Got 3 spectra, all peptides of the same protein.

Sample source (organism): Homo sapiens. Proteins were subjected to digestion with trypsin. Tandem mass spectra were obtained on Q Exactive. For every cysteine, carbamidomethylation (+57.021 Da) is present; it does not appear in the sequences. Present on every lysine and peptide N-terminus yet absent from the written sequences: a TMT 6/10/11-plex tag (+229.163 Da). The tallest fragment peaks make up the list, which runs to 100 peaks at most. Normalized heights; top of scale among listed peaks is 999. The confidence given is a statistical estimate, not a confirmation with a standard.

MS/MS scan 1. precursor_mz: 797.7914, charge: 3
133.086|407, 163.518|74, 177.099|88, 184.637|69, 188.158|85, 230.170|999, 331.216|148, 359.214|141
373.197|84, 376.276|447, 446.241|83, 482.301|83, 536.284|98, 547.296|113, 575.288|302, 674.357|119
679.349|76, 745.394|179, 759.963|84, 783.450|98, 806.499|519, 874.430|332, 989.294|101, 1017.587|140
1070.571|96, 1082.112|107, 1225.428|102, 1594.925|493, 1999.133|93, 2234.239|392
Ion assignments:
tag ion 230.170
a1+ 331.216
b1+ 359.214
y1+ 376.276
b2+ 446.241
a3+ 547.296
b3+ 575.288
b4+ 674.357
b5+ 745.394
y5+ 806.499
b6+ 874.430
Ranked matches:
  ESEVAELTVLERPSFVK: 0.99

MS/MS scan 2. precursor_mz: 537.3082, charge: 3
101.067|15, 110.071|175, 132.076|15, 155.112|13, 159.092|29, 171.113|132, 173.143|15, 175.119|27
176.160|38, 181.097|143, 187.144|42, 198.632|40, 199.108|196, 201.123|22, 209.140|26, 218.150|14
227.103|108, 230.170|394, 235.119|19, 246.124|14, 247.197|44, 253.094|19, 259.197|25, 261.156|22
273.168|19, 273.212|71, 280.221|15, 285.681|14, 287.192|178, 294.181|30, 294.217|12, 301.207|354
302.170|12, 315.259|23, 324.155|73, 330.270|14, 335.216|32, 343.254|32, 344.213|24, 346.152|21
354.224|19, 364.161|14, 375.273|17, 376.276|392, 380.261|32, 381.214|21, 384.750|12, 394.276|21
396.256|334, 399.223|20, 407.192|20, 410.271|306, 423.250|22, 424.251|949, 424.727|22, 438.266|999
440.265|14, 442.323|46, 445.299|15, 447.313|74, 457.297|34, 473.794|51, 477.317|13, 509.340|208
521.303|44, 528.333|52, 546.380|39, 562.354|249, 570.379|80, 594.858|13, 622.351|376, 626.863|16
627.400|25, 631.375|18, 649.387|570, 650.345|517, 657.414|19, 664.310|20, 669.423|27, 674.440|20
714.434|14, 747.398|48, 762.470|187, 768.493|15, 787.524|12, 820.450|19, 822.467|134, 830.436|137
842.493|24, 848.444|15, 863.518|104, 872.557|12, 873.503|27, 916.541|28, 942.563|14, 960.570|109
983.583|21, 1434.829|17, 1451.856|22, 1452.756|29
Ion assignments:
Imm-H 110.071
Imm-W 159.092
int(PT-CO) 171.113
int(PT-H2O) 181.097
int(PT) 199.108
int(IS) 201.123
int(PE) 227.103
tag ion 230.170
int(HP) 235.119
a1+ 259.197
b3++ 261.156
y2-NH3++ 273.168
b1+ 287.192
int(TIS) 302.170
int(PEP) 324.155
int(HPE-H2O) 346.152
int(HPE) 364.161
y1+ 376.276
a2+ 396.256
int(PTIS) 399.223
b2+ 424.251
b6++ 424.727
b3+ 521.303
y2+ 562.354
a4+ 622.351
y3-H2O+ 631.375
y3+ 649.387
b4+ 650.345
b5+ 747.398
y4+ 762.470
a6+ 820.450
b6-H2O+ 830.436
b6+ 848.444
y5+ 863.518
y6-H2O+ 942.563
y6+ 960.570
Ranked matches:
  GHPEPTISWK: 0.99

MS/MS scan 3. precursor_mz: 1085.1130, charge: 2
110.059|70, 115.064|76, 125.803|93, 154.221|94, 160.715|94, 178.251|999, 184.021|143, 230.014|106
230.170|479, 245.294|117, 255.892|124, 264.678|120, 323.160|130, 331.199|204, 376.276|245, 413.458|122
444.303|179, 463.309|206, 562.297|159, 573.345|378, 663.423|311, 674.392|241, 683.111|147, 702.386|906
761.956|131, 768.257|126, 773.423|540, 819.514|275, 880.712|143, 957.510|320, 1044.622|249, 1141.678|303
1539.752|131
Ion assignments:
tag ion 230.170
y1+ 376.276
b2+ 444.303
y2+ 463.309
b3+ 573.345
y4+ 663.423
a4+ 674.392
b4+ 702.386
b5+ 773.423
y6+ 819.514
b7+ 957.510
y8+ 1044.622
y9+ 1141.678
Ranked matches:
  TLEEAPSAPPQGVTVSK: 0.99

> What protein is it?
Roundabout homolog 1 (ROBO1, Q9Y6N7).